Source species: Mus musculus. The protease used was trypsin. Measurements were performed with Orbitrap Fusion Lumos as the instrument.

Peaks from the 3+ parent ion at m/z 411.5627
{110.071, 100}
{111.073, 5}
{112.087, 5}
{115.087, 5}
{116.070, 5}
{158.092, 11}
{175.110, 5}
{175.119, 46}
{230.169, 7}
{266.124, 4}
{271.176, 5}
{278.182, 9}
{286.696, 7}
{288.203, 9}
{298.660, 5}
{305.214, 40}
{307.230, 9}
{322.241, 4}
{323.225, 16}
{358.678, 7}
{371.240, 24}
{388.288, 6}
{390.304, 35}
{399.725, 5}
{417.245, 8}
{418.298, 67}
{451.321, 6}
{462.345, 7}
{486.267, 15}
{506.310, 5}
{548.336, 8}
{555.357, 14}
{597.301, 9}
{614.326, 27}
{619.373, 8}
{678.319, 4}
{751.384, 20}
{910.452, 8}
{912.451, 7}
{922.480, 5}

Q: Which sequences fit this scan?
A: [+304.2071]-IHQDM[+15.9949]IR, probability 0.95

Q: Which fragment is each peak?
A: 175.119 = y1; 288.203 = y2; 678.319 = y5; 418.298 = b1; 555.357 = b2; 278.182 = b2++; 399.725 = b4++; 158.092 = y1-NH3; 271.176 = y2-NH3; 371.240 = y3-CH4SO; 486.267 = y4-CH4SO; 614.326 = y5-CH4SO; 751.384 = y6-CH4SO; 390.304 = a1; 266.124 = internal HQ; 110.071 = imm(H); 112.087 = imm(R-NH3); 305.214 = tag ion; 111.073 = imm(H) M+1

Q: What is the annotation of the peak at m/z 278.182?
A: The ion observed at m/z 278.182 is b2++. It represents the first 2 residues (IH), charge 2+.

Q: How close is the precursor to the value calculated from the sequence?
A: Error -0.4 ppm vs. calculated m/z 411.5629.